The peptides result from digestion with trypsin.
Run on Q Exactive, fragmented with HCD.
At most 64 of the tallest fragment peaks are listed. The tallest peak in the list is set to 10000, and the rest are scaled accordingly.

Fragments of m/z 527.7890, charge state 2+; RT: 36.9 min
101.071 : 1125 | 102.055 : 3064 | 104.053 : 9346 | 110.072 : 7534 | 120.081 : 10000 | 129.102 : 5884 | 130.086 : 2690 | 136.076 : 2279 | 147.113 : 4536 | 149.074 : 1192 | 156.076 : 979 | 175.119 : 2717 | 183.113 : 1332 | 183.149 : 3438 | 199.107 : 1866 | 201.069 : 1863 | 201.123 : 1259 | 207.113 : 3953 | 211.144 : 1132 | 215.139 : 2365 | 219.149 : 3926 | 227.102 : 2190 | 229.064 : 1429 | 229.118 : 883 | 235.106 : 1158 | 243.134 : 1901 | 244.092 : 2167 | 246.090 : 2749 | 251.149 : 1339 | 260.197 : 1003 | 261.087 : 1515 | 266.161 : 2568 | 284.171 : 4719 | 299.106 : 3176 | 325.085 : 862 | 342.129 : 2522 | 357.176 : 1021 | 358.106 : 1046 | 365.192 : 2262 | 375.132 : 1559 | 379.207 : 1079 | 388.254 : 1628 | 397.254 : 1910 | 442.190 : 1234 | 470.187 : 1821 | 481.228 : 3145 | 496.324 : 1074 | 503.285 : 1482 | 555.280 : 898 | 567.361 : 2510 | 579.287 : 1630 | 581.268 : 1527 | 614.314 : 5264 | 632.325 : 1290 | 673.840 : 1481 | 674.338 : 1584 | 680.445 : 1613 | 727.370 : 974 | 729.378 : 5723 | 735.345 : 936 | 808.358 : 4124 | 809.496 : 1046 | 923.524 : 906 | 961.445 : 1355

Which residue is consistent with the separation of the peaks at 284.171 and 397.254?
The step is 113.083; leucine or isoleucine (L/I) has residue mass 113.084 and matches it.

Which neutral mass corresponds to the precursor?
1053.563 Da, which is the difference m/z − 1.00728 multiplied by 2.

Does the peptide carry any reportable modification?
No.

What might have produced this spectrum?
MNELAVIHK
Reliability: almost certain, 99%

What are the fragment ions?
Imm-E (102.055), Imm-M (104.053), Imm-H (110.072), y1-H2O (129.102), y1-NH3 (130.086), y1 (147.113), b2-NH3 (229.064), b2 (246.090), y2-H2O (266.161), y2 (284.171), int. NEL (357.176), b3-NH3 (358.106), b3 (375.132), y3 (397.254), y4 (496.324), y5 (567.361), y6 (680.445), y8 (923.524)

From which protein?
EG:80H7.11 protein (mei-38, Q9XZT3), residues 267 to 275.

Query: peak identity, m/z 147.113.
m/z 147.113 = y1; the last residue (K), charge 1+.